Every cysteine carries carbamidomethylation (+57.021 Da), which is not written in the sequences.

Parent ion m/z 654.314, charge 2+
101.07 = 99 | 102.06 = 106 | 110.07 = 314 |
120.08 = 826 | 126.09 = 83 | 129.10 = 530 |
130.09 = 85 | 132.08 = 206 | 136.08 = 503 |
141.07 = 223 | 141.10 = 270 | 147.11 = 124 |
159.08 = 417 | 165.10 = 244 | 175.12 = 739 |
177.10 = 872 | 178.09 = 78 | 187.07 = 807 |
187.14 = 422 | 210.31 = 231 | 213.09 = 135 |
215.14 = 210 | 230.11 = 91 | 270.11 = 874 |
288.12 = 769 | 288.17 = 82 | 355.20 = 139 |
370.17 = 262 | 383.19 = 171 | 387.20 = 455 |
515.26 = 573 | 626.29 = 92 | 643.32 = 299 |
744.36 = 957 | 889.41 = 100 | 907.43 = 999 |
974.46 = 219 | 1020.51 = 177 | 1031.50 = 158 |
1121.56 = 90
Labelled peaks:
175.12,y1 +R
387.20,y3 +PD
515.26,y5 +GA
643.32,y6 +Q
744.36,y7 +T
907.43,y8 +Y
1020.51,y9 +L
1121.56,y10 +T
187.07,b2 +GE
288.12,b3 +T
370.17,y3-NH3
626.29,y6-NH3
270.11,b3-H2O
383.19,b4-H2O
159.08,a2
187.14,internal TL-CO
213.09,internal PD
215.14,internal TL
230.11,internal TQ
101.07,imm(Q)
102.06,imm(E)
136.08,imm(Y)
Possible identities:
#1 GETLYTQGAPDR - almost certain
Modified residues: none | Chemical formula: C55H86N16O21 | Intensity explained: 66% | Protein: C-type cytochrome (H16_A3451, Q0K652)

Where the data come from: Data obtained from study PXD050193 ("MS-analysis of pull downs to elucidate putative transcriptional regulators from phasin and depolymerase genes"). Derived from Cupriavidus necator H16. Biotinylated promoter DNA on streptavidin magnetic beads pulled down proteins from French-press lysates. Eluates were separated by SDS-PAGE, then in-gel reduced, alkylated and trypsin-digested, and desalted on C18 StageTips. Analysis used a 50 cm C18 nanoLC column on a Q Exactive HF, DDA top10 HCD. The sample: strain: Re2058/pCB113 (derived from H16); material: promoter pull-down eluate from crude protein extract; medium: mineral salts medium with canola oil and urea; treatment: promoter DNA pull-down. Digestion: trypsin. Note that the instrument was Q Exactive HF. Multiply charged fragments may be listed at their singly charged m/z, since the data were charge-deconvoluted.